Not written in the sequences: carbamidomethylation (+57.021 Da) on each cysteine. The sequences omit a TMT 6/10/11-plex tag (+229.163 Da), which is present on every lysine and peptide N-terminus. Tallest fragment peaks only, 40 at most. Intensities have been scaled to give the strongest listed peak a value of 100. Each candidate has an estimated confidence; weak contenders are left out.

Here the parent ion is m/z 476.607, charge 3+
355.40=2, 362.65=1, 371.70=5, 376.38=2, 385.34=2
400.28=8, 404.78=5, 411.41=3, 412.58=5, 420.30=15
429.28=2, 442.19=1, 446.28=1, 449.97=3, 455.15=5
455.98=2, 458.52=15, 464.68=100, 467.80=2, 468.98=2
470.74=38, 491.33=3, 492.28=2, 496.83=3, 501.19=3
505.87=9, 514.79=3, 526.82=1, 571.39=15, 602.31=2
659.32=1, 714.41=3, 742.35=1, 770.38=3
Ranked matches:
- LDIPTGTTPQR, high
Modified residues: only the fixed ones
Elemental formula: C59[13C]4H107N16[15N]O20
Theoretical neutral mass: 1426.7983 Da
Bonds covered: 5 of 10
Source protein: Kinesin-like protein KIF11 (KIF11, P52732)
Species: Homo sapiens
Residues whose order the peaks leave open: L1-I3, P4-T5, P9-R11
Peak labels:
  464.68 b7(2+)
  470.74 precursor-H2O(3+)
  420.30 y8-H2O(2+)
  571.39 b3
  505.87 b8-H2O(2+)
  400.28 y3
  404.78 b6-H2O(2+)
  514.79 b8(2+)
  602.31 y5
  376.38 b5-H2O(2+)
  659.32 y6

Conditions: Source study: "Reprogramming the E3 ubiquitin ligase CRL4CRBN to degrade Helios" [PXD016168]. The sample was prepared from Homo sapiens. Experimental condition: run type: fraction series; strain: Jurkat; material: cells; health: T-cell acute lymphoblastic leukemia cell line; time: 4 hours; tmt channels: vehicle (DMSO) x3, ALV1 1 µM, ALV2 1 µM; fraction: 1. Cleavage enzyme: trypsin. Spectra were acquired by CID fragmentation; the instrument was Orbitrap Fusion Lumos. Fragment masses are of low resolution, good to about 0.5 m/z.